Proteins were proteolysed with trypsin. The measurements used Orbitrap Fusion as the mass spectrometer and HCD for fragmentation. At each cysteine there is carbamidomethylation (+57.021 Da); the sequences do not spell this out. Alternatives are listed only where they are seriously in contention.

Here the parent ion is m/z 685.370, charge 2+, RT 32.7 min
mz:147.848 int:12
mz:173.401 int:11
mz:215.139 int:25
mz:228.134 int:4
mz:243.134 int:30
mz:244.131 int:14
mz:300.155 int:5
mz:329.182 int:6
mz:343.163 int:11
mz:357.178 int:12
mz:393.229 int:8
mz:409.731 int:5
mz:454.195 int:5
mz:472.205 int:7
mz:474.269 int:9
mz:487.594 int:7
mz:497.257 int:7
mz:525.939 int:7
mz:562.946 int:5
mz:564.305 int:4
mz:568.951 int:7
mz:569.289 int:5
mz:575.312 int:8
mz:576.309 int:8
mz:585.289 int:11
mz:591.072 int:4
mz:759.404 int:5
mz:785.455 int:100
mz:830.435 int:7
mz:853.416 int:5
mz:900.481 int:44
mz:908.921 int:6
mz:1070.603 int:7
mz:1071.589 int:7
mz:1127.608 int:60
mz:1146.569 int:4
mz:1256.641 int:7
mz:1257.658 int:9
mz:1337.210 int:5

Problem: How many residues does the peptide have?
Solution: 13 amino acid residues.

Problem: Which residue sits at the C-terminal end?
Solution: Arginine, symbol R.

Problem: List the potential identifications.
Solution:
1. IEGGLDPITAVER (prob. 99%)

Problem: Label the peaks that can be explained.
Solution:
  474.269 y4+
  575.312 y5+ +T
  785.455 y7+ +PI
  393.229 y7++
  900.481 y8+ +D
  1070.603 y10+ +GL
  1127.608 y11+ +G
  564.305 y11++
  1256.641 y12+ +E
  243.134 b2+ +IE
  300.155 b3+ +G
  357.178 b4+ +G
  585.289 b6+ +LD
  215.139 a2+
  329.182 a4+
  228.134 int GGL
  343.163 int GGLD

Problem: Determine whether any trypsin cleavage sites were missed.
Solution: No, none.

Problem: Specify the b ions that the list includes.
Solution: b2, b3, b4 and b6.